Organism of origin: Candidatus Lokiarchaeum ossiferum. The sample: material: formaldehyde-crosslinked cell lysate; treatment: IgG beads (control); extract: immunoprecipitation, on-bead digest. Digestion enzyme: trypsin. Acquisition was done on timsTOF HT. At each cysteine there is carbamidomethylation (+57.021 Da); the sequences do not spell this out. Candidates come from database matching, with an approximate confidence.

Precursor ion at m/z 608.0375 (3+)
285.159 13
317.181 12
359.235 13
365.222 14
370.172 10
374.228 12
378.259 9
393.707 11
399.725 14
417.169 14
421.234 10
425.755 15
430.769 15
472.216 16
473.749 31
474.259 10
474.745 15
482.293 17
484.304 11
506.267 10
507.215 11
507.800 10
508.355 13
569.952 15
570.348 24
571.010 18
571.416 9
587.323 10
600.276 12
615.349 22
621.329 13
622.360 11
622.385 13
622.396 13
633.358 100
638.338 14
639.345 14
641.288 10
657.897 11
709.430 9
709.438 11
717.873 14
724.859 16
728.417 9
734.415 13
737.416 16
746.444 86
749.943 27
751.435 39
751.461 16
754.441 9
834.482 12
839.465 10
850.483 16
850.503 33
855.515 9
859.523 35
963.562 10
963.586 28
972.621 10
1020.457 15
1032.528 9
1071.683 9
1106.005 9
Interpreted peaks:
m/z 633.358: y6
m/z 317.181: y6^2
m/z 746.444: y7
m/z 859.523: y8
m/z 972.621: y9
m/z 1071.683: y10
m/z 657.897: y12^2
m/z 749.943: y14^2
m/z 570.348: y16^3
m/z 508.355: b5
m/z 622.396: b6
m/z 751.435: b7
m/z 850.503: b8
m/z 963.586: b9
m/z 615.349: y6-H2O
m/z 728.417: y7-H2O
m/z 734.415: b7-NH3
Hits:
- LPLALNEVLIISSKPSK	98%
Modified residues: none
Formula: C84H148N20O24
Monoisotopic mass: 1821.0975 Da
Intensity explained: 44%
Backbone bonds with an ion: 9 of 16
Protein's organism: Candidatus Lokiarchaeum